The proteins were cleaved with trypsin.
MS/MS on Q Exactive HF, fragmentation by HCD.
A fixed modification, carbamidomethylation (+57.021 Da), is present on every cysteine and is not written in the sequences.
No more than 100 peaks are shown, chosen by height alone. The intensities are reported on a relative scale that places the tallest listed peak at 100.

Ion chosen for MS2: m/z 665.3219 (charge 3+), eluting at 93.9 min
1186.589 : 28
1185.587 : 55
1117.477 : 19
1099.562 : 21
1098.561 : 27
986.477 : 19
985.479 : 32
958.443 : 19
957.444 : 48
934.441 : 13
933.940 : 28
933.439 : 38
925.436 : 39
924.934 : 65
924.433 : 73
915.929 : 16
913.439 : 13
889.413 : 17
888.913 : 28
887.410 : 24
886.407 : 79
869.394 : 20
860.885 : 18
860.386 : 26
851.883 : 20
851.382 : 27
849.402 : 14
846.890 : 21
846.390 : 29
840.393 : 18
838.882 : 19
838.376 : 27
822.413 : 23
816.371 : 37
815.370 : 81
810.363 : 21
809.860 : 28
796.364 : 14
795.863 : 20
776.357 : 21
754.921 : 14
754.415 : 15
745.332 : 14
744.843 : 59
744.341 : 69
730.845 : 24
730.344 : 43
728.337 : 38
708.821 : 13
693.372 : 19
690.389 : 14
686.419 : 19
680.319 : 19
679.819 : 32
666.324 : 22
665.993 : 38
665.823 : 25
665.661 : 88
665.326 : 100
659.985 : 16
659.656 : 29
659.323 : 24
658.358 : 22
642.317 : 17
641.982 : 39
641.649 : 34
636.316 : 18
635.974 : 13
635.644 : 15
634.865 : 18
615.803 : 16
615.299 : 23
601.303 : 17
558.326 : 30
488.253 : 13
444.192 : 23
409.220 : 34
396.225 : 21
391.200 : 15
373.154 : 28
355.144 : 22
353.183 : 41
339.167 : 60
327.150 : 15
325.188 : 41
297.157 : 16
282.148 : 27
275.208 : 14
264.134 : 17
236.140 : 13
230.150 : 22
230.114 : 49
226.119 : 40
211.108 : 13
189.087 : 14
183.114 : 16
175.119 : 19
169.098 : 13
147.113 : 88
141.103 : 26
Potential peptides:
  APQVYVLPPPEEEMTKK plus a calcium ion in place of two protons (+37.947 Da), site not determined, weak
Matched peaks: a2 = 141.103; y1 = 147.113; b2 = 169.098; y2 = 275.208; b3 = 297.157; b4 = 396.225; y16³⁺ = 641.649; y16³⁺ isotope = 641.982; y16³⁺ 2nd isotope = 642.317; b6 = 658.358; prec-H2O³⁺ = 659.323; prec-H2O³⁺ isotope = 659.656; prec-H2O³⁺ 2nd isotope = 659.985; prec³⁺ = 665.326; prec³⁺ isotope = 665.661; prec³⁺ 2nd isotope = 665.993; prec³⁺ 3rd isotope = 666.324; b7-NH3 = 754.415; y15²⁺ = 913.439; b16-NH3²⁺ = 915.929; b16²⁺ = 924.433; b16²⁺ isotope = 924.934; b16²⁺ 2nd isotope = 925.436